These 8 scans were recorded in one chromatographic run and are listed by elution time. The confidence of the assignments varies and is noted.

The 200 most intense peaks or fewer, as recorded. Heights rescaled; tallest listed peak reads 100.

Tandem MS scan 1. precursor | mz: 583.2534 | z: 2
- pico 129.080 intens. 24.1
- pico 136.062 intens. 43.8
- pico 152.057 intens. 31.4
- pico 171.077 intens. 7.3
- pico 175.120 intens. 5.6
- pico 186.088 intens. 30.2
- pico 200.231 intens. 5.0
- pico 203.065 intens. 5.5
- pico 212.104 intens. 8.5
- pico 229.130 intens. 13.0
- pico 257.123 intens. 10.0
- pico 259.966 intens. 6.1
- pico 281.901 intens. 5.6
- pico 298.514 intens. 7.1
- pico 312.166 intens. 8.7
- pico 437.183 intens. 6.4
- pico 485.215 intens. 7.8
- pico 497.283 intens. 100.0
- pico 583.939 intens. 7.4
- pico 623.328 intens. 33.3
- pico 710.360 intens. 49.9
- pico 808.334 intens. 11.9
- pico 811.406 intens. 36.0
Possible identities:
* GAGATSGS[Phospho]PPAGR - 98%
PTMs: phosphorylation on S8
Intensity explained: 64%
Bonds covered: 5 of 12
Peak assignments: 497.283: y5 | 710.360: y8-98 | 811.406: y9-98 | 623.328: y7-98 | 186.088: b3 | 229.130: a4 | 808.334: y8 | 257.123: b4 | 312.166: y7-98^2+ | 175.120: y1

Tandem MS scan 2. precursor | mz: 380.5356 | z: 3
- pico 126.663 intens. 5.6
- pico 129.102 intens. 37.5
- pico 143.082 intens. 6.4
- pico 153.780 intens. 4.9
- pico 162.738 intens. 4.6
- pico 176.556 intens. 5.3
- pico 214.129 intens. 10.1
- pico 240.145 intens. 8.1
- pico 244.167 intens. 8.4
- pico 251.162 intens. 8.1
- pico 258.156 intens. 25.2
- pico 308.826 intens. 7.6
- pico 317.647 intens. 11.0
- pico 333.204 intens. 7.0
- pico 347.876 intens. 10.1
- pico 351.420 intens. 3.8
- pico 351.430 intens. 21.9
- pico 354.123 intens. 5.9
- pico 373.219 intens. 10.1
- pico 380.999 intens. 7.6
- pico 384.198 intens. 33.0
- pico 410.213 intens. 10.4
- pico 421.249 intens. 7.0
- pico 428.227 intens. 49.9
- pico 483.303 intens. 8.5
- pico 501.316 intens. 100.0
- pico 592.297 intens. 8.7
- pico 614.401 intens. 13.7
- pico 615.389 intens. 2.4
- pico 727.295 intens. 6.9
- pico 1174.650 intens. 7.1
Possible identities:
* RTS[Phospho]TLTRPK - 65%
* RTST[Phospho]LTRPK - 30%
Localization is not certain.
Peak assignments under the best match: 501.316: y4 | 428.227: b4-98 | 129.102: y1-18 | 258.156: b2 | 614.401: y5 | 347.876: p-98^3+ | 483.303: y4-18 | 244.167: y2 | 240.145: b2-18 | 251.162: y4^2+

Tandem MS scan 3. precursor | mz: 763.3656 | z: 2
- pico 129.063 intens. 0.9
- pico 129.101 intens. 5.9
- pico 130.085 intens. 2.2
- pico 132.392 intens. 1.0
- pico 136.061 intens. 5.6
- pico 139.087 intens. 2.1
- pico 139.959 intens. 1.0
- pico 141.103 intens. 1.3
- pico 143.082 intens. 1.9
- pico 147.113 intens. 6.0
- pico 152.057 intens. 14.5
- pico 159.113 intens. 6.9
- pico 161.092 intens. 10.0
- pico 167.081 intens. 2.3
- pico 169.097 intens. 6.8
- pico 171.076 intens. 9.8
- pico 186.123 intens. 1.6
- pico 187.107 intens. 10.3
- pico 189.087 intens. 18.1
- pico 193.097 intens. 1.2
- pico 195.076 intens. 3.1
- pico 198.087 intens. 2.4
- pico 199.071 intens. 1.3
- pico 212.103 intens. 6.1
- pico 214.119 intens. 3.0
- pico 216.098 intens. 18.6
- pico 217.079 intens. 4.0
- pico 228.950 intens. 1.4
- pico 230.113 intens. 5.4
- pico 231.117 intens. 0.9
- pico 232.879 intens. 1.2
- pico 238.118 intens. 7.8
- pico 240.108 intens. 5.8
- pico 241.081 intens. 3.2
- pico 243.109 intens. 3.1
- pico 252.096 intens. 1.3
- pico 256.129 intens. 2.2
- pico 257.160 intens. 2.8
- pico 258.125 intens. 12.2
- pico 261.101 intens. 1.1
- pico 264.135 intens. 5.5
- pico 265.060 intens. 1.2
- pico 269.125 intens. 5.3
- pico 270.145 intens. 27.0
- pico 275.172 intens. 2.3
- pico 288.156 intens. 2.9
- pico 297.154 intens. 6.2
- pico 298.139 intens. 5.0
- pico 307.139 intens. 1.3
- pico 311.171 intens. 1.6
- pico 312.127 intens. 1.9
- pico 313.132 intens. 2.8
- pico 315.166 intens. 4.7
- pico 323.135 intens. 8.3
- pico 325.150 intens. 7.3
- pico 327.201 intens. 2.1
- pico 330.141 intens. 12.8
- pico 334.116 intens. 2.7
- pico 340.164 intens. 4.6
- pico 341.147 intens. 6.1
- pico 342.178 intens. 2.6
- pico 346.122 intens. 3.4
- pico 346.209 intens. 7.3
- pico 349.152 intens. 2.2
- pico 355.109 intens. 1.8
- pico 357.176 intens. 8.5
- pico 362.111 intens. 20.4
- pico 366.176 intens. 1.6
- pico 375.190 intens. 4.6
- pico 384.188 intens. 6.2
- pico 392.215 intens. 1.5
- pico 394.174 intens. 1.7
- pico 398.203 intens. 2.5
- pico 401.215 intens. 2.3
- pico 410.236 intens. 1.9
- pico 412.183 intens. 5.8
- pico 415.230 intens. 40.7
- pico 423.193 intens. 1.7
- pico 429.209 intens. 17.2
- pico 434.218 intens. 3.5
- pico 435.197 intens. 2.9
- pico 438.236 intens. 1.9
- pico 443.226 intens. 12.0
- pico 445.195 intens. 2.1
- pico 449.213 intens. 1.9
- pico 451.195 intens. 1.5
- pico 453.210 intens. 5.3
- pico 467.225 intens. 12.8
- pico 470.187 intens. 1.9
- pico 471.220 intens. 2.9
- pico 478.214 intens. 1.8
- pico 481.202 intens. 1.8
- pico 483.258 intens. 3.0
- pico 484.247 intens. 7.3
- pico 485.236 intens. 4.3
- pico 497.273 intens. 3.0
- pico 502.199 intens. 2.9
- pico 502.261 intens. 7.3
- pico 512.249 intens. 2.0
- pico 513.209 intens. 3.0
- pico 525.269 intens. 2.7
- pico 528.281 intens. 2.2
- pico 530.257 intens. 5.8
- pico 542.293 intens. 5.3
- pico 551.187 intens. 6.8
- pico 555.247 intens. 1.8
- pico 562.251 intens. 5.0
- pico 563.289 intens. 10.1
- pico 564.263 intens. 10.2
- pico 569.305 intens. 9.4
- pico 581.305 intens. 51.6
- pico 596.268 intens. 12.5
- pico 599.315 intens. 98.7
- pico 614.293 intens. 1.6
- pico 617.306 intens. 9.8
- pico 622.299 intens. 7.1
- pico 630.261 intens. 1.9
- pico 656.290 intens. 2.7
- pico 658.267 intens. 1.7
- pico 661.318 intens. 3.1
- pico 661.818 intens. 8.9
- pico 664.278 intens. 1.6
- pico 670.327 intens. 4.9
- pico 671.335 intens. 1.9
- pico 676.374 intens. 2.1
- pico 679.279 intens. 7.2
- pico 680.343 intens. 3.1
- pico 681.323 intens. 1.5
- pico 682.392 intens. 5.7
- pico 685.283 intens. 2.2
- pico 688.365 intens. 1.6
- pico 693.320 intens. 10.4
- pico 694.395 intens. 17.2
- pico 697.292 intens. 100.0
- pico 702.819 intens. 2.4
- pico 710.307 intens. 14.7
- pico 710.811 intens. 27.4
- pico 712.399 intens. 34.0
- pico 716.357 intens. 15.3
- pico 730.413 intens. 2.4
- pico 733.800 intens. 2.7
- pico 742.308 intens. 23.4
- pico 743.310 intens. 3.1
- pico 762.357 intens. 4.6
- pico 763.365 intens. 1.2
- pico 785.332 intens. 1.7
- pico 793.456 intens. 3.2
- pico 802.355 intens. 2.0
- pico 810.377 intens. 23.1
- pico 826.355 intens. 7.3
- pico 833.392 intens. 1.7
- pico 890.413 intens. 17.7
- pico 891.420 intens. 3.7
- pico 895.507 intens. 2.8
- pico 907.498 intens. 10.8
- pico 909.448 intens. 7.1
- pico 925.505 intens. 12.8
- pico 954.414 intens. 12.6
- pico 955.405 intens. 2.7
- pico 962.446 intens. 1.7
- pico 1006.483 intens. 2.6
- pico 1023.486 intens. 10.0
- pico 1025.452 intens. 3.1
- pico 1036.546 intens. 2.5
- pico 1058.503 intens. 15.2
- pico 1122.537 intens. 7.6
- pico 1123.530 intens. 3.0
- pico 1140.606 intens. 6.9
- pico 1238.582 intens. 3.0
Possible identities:
* TSVSQNVIPSS[Phospho]AQK - 95%
* TSVSQNVIPS[Phospho]SAQK - 5%
Localization is not certain.
PTMs: phosphorylation on S11
Intensity explained: 48%
Bonds covered: 11 of 13
Peak assignments under the best match: 697.292: y6 | 599.315: y6-98 | 415.230: y4-98 | 712.399: y7-98 | 270.145: b3-18 | 810.377: y7 | 216.098: internal-SQ | 189.087: b2 | 429.209: internal-VSQN | 716.357: b7 | 925.505: y9-98 | 330.141: internal-SQN | 187.107: internal-SV | 161.092: a2 | 1023.486: y9 | 171.076: b2-18 | 357.176: b4-18 | 346.209: y3 | 502.261: y5-98 | 679.279: y6-18 | 909.448: y8 | 159.113: internal-SV-28 | 1140.606: y11-98 | 551.187: internal-PSS[Phospho]AQ | 169.097: internal-SV-18 | 297.154: internal-VSQ-18 | 147.113: y1 | 129.101: y1-18 | 315.166: internal-VSQ | 375.190: b4 | 485.236: b5-18 | 243.109: internal-QN | 513.209: y4 | 1238.582: y11 | 214.119: internal-NV | 288.156: b3 | 257.160: y2-18 | 342.178: internal-QNV | 198.087: internal-SQ-18 | 275.172: y2 | 130.085: y1-17 | 327.201: internal-NVI | 512.249: y9^2+ | 186.123: internal-NV-28 | 688.365: a7 | 763.365: p^2+

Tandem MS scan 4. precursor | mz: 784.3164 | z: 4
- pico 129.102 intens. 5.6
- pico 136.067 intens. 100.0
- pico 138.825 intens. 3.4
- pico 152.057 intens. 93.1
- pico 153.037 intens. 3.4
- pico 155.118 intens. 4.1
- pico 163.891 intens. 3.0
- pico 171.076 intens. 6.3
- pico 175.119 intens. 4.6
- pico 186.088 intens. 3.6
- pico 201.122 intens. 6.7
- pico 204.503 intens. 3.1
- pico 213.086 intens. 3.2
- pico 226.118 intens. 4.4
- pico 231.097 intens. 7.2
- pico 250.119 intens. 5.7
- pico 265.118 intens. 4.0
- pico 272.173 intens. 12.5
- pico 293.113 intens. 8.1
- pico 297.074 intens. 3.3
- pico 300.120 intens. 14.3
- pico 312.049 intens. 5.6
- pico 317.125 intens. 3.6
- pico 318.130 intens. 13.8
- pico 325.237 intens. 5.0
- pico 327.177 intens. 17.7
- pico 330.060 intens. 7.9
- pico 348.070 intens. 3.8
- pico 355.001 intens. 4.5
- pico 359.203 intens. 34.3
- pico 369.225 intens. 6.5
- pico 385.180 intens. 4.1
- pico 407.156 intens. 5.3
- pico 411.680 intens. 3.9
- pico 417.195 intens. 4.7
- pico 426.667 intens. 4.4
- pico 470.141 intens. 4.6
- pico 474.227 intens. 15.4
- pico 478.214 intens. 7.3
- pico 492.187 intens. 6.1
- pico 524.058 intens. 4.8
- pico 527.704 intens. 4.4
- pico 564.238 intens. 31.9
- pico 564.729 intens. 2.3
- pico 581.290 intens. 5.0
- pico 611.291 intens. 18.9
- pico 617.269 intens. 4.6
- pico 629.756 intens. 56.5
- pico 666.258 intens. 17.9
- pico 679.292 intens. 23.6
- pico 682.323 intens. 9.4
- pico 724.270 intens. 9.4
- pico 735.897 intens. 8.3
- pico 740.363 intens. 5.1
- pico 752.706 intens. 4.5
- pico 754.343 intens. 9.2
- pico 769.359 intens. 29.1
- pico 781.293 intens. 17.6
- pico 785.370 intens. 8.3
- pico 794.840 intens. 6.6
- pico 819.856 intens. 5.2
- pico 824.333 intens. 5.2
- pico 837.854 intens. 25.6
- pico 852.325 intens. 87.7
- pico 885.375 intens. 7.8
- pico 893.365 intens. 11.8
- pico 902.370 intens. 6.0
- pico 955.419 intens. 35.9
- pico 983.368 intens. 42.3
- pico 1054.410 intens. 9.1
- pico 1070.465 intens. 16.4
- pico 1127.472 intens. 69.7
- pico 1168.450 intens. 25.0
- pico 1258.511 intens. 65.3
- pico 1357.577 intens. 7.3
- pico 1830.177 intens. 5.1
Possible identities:
* RTS[Phospho]PSDGAMANYESTEVMGDGESAHDSPR - 80%
* RT[Phospho]SPSDGAMANYESTEVMGDGESAHDSPR - 15%
* RTSPS[Phospho]DGAMANYESTEVMGDGESAHDSPR - 5%
Localization is not certain.
Peak assignments under the best match: 852.325: b8 | 1127.472: y11 | 1258.511: y12 | 629.756: y12^2+ | 983.368: b9 | 955.419: y9 | 359.203: y3 | 564.238: y11^2+ | 769.359: y7 | 837.854: y16^2+ | 1168.450: b11 | 679.292: y13^2+ | 611.291: y5 | 666.258: b12^2+ | 327.177: b3-98 | 781.293: b7 | 1070.465: y10 | 474.227: y4 | 300.120: internal-PSD | 318.130: internal-EST | 272.173: y2 | 893.365: y17-18^2+ | 682.323: y6 | 724.270: b6 | 754.343: b8-98 | 1054.410: b10 | 293.113: internal-YE | 885.375: b9-98 | 1357.577: y13 | 478.214: y9^2+ | 231.097: internal-TE | 492.187: b9^2+ | 902.370: y17^2+ | 407.156: internal-NYE | 824.333: a8 | 417.195: internal-STEV | 175.119: y1 | 617.269: b12-98^2+ | 426.667: b8^2+ | 527.704: b10^2+ | 385.180: y7^2+ | 265.118: internal-YE-28 | 317.125: internal-MAN | 186.088: internal-AN | 213.086: internal-TE-18

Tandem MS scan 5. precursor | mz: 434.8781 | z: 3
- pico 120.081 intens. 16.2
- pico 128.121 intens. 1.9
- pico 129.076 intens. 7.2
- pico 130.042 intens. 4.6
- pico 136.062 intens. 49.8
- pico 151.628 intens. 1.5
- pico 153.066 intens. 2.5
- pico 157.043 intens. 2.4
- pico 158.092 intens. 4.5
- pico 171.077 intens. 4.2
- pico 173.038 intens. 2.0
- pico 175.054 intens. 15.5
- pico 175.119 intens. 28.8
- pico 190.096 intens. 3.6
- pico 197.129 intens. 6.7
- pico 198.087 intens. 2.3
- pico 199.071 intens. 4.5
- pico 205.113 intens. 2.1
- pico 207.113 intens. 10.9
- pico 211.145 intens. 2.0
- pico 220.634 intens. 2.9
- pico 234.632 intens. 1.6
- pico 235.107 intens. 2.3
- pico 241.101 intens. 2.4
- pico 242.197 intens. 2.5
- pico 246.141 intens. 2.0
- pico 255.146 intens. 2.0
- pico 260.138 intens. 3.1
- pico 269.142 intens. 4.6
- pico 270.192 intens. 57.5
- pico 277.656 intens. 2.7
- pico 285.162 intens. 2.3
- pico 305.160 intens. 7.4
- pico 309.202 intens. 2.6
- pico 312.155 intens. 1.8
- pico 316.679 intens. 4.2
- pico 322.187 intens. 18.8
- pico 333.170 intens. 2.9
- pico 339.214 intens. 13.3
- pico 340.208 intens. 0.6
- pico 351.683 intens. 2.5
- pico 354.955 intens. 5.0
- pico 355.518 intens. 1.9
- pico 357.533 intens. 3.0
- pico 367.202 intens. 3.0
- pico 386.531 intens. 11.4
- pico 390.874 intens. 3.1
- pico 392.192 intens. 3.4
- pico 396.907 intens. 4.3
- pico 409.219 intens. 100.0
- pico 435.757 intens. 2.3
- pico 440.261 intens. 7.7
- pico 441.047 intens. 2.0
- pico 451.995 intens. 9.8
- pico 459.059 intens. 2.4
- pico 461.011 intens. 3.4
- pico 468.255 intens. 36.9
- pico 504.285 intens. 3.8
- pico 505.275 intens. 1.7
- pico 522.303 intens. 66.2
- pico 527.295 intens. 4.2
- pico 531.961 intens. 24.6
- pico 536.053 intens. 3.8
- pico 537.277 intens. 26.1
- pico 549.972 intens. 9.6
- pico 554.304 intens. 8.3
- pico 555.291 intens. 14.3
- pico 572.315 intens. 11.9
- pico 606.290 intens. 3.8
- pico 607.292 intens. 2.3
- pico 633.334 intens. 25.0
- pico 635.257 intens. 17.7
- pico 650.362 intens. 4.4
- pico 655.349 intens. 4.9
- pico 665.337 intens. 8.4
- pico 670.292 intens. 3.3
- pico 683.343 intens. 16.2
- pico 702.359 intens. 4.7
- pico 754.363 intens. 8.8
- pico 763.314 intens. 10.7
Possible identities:
* RLS[Phospho]ESQLSFR - 99%
PTMs: phosphorylation on S3
Intensity explained: 59%
Bonds covered: 6 of 9
Peak assignments: 409.219: y3 | 522.303: y4 | 270.192: b2 | 468.255: b4-98 | 175.119: y1 | 633.334: y5-17 | 322.187: y2 | 635.257: b5-18 | 120.081: immonium F | 683.343: b6-98 | 555.291: b5-98 | 339.214: b3-98 | 207.113: internal-SF-28 | 763.314: b6-18 | 305.160: y2-17 | 158.092: y1-17 | 650.362: y5 | 316.679: y5-18^2+ | 392.192: y3-17 | 242.197: a2 | 235.107: internal-SF | 205.113: y3^2+ | 505.275: y4-17 | 234.632: b4-98^2+

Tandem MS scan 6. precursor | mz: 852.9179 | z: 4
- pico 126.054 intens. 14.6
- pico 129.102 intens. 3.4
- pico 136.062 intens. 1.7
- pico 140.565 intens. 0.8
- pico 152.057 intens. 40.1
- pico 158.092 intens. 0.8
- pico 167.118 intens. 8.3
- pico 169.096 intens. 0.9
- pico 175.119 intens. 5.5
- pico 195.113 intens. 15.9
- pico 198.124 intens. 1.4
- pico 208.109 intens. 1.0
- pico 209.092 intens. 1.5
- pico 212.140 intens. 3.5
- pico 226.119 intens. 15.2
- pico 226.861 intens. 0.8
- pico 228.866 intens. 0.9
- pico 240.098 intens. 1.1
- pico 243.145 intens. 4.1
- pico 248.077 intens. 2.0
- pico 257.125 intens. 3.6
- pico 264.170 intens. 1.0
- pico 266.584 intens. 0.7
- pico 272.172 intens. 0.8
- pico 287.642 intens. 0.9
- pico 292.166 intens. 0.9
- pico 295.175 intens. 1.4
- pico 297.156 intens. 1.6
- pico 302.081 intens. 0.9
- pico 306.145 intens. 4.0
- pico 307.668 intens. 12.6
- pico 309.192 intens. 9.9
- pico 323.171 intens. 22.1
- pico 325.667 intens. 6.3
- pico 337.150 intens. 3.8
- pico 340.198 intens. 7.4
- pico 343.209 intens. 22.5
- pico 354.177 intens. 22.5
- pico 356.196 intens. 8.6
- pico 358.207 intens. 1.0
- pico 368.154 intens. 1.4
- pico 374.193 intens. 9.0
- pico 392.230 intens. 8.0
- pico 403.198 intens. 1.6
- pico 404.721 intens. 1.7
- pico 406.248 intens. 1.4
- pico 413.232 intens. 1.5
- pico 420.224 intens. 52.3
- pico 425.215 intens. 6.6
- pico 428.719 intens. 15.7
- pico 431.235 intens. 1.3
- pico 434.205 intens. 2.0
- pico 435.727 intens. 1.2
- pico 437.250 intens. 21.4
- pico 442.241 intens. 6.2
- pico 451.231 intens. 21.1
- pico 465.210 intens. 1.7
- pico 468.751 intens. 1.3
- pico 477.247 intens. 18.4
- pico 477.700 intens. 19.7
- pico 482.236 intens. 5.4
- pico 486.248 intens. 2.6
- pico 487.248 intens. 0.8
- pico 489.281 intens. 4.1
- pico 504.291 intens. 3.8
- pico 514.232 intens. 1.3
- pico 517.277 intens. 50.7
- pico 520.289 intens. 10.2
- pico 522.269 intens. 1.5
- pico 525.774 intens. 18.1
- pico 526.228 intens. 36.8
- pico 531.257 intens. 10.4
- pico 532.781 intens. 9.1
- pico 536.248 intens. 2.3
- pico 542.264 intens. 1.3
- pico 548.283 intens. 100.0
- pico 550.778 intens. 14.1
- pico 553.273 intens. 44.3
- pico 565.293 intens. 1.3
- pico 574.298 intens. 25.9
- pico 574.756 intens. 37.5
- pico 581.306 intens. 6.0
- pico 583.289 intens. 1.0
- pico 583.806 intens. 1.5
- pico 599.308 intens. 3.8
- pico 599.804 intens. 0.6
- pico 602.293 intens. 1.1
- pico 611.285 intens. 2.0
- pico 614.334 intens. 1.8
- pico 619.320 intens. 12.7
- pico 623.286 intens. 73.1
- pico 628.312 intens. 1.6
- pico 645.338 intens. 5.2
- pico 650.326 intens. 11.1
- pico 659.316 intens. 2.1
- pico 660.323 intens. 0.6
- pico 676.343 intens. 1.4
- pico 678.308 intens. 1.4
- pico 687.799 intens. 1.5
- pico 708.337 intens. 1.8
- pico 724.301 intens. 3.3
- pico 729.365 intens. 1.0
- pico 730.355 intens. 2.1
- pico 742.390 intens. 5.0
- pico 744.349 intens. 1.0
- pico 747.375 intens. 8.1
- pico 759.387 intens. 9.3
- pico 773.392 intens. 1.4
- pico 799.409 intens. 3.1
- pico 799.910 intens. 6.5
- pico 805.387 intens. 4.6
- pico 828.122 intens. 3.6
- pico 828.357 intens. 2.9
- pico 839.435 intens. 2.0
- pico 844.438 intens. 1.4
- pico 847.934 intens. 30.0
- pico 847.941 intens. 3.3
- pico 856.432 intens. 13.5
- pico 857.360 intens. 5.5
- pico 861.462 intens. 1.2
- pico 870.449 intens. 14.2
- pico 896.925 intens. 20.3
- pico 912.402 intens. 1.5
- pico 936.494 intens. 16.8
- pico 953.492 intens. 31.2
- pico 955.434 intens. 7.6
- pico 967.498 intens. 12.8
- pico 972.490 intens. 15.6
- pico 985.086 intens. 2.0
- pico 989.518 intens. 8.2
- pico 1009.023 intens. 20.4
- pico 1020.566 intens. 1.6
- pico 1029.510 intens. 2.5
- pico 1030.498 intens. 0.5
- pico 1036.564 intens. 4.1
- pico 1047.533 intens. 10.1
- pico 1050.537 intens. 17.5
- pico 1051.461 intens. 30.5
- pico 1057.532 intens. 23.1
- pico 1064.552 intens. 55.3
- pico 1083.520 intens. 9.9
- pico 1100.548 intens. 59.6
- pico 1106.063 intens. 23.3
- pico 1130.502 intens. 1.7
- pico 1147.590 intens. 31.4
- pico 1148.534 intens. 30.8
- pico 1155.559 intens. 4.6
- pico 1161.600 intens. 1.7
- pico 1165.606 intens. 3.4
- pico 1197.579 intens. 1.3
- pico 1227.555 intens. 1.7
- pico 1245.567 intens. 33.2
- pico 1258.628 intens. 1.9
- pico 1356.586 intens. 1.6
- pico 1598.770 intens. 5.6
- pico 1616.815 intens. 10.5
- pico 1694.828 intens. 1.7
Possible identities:
* APQQQPPPQQPPPPQPPPQQPPPPPSYS[Phospho]PAR - 75%
* APQQQPPPQQPPPPQPPPQQPPPPPS[Phospho]YSPAR - 25%
Localization is not certain.
Peak assignments under the best match: 548.283: internal-PPPQQ | 623.286: y11^2+ | 1100.548: b10 | 420.224: internal-QPPP | 517.277: internal-PPPPQ | 553.273: b5 | 574.756: y10^2+ | 1245.567: y11 | 1147.590: y11-98 | 953.492: y9-98 | 1051.461: y9 | 847.934: y16-98^2+ | 574.298: y11-98^2+ | 1106.063: y21-98^2+ | 343.209: y3 | 354.177: internal-PQQ | 323.171: internal-QPP | 451.231: internal-QQPP | 1009.023: y19-98^2+ | 896.925: y16^2+ | 477.247: y9-98^2+ | 525.774: y10-98^2+ | 1050.537: y10-98 | 195.113: internal-PP | 428.719: y8-98^2+ | 972.490: b9 | 226.119: internal-PQ | 856.432: y8-98 | 650.326: b6 | 1616.815: b15 | 1083.520: b10-17 | 167.118: internal-PP-28 | 747.375: b7 | 425.215: b4 | 857.360: y7 | 175.119: y1 | 482.236: internal-PQQQ | 645.338: internal-PPPQQP | 257.125: internal-QQ | 799.409: y15-98^2+ | 536.248: b5-17 | 730.355: b7-17 | 614.334: internal-PPPPQP | 1227.555: y11-18 | 1130.502: y10-18 | 297.156: b3 | 1356.586: y12-17 | 198.124: internal-PQ-28 | 678.308: y12-18^2+ | 844.438: b8 | 676.343: internal-PQQQPP | 542.264: internal-PPPSY | 729.365: b7-18 | 292.166: internal-PPP | 169.096: b2 | 158.092: y1-17

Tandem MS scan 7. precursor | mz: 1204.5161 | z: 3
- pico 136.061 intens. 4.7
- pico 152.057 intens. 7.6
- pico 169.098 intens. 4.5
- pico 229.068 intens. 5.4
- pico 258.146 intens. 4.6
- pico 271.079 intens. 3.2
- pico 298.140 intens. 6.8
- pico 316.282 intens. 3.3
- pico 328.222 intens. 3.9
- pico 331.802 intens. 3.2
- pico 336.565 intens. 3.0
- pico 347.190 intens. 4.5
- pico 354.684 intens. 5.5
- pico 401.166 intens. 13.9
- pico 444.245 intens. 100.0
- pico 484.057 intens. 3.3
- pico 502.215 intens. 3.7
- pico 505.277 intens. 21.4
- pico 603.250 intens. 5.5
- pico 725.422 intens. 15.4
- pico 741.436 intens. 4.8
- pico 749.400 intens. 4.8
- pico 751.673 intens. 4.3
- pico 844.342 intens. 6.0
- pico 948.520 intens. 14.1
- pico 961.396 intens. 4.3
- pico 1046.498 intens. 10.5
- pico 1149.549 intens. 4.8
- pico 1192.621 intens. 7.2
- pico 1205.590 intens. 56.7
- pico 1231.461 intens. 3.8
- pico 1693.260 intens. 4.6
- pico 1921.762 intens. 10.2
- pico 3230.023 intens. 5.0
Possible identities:
* DFC[Carbamidomethyl]VHGGAGGGAGSSGGSSSQTPSTDPFPGS[Phospho]PAIPAEK - 60%
* another sequence or form - 40%
Peak assignments: 444.245: y4 | 725.422: y7 | 948.520: y10-98 | 401.166: internal-PSTD | 1046.498: y10 | 1921.762: b22 | 1192.621: y12-98 | 298.140: internal-PAE | 844.342: b8 | 603.250: internal-PGS[Phospho]PAI | 258.146: y2-18 | 347.190: y3 | 169.098: internal-PA | 961.396: b22^2+

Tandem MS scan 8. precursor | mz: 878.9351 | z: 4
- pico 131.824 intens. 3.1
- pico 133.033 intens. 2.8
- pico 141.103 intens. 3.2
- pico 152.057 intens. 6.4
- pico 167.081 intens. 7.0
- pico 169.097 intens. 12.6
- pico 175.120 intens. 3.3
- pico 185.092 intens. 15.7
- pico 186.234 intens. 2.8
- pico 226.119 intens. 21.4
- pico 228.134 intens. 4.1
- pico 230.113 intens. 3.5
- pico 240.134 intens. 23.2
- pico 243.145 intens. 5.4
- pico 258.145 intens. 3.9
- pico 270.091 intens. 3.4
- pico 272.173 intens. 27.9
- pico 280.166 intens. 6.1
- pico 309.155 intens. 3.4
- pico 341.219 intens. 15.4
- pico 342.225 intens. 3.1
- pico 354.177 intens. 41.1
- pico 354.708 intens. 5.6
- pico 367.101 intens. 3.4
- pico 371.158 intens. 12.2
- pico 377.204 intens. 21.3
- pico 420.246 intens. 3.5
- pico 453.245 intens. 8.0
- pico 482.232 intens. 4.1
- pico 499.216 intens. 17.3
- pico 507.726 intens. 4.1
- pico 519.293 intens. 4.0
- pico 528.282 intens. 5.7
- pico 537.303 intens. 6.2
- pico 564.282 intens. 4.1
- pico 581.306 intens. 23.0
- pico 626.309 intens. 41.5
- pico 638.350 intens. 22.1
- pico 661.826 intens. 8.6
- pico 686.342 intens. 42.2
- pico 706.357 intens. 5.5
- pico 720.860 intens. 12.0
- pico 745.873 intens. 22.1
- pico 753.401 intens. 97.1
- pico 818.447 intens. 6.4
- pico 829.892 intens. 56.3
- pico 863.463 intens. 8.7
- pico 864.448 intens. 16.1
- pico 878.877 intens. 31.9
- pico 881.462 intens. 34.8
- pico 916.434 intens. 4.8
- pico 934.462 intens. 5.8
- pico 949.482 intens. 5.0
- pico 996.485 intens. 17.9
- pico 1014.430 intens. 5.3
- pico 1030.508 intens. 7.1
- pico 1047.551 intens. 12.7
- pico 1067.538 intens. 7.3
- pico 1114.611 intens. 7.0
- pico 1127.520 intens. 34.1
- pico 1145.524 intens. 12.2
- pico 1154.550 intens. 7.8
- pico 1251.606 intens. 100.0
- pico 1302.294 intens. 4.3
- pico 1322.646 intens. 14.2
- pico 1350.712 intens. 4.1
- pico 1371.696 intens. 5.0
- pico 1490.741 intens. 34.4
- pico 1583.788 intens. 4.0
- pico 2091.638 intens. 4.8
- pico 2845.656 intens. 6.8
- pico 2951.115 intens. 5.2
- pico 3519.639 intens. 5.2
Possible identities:
* QTPT[Phospho]PPTTQLPQQVQPSLPAAPSADQPQQQPR - 75%
* QTPTPPT[Phospho]TQLPQQVQPSLPAAPSADQPQQQPR - 5%
* another sequence or form - 20%
Localization is not certain.
Peak assignments under the best match: 1251.606: y11 | 753.401: y6 | 626.309: y11^2+ | 354.177: internal-PQQ | 881.462: y7 | 1490.741: y14 | 1127.520: b10-18 | 272.173: y2 | 240.134: internal-PAA | 581.306: internal-PQQVQ | 638.350: internal-PPTTQL | 745.873: y14^2+ | 226.119: internal-PQ | 377.204: y6^2+ | 996.485: y8 | 499.216: internal-PSADQ | 185.092: internal-PS | 1322.646: y12 | 1047.551: b10-98 | 169.097: internal-PA | 1145.524: b10 | 371.158: internal-PSAD | 661.826: y12^2+ | 453.245: internal-PQQV | 1154.550: y10 | 1067.538: y9 | 167.081: internal-PS-18 | 537.303: internal-PSLPAA | 934.462: b9-98 | 1014.430: b9-18 | 949.482: y18-18^2+ | 228.134: internal-QV | 230.113: b2 | 309.155: b3-18 | 175.120: y1 | 141.103: internal-PA-28

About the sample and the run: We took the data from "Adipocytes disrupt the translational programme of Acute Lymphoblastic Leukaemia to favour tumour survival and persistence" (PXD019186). The sample derives from Homo sapiens. Sample details: strain: Nalm-6; material: leukaemia cells isolated from co-culture; health: acute lymphoblastic leukaemia; medium: RPMI 1640 with 10% FBS; extract: phosphopeptides (TiO2 enrichment). Peptides were produced with trypsin as the protease. Instrument | Q Exactive.